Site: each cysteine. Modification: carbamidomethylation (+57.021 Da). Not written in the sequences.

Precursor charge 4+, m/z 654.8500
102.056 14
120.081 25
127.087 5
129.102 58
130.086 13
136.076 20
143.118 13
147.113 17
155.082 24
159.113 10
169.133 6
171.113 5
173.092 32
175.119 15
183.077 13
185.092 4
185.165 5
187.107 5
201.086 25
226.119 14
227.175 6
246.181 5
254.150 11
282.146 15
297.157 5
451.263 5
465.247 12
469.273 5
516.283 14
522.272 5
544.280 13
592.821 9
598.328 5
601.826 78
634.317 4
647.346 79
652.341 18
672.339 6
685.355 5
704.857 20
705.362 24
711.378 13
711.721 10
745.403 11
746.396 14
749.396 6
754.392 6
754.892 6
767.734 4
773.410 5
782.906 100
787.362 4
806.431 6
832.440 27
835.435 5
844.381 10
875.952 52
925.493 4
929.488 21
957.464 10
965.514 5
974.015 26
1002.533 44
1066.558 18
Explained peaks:
175.119 y(1) +R
451.263 y(3) +LY
598.328 y(4) +F
745.403 y(5) +F
832.440 y(6) +S
929.488 y(7) +P
465.247 y(7)++
1066.558 y(8) +H
647.346 y(10)++ +AR
704.857 y(11)++ +D
754.392 y(12)++ +V
782.906 y(13)++ +G
522.272 y(13)+++
875.952 y(15)++ +SV
925.493 y(16)++ +V
974.015 y(17)++ +P
1002.533 y(18)++ +G
711.378 y(19)+++ +K
749.396 y(20)+++ +N
201.086 b(2) +EA
965.514 y(17)-NH3++
183.077 b(2)-H2O
282.146 b(3)-H2O
652.341 b(7)-H2O
835.435 b(17)-H2O++
102.056 a(1)
173.092 a(2)
127.087 GP-CO internal
143.118 AV-CO internal
155.082 GP internal
159.113 VS-CO internal
171.113 AV internal
185.092 PS internal
187.107 VS internal
254.150 GPV internal
120.081 immonium F
136.076 immonium Y
705.362 y(11)++ M+1
754.892 y(12)++ M+1
Proposed sequence: EAVANKGPVSVGVDARHPSFFLYR - 99%
Mods: none | Calculated mass: 2615.3609 Da | Intensity explained: 70% | Residues the ladder does not order: E1-A2, V3-A4, S10-V11, A15-R16, L22-Y23

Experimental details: Sampled organism(s): Homo sapiens. The sample: material: peripheral blood mononuclear cells; treatment: inflammatory stimulation plus dexamethasone; extract: cytoplasmic proteins. Digestion was done with trypsin. Dissociation method: HCD.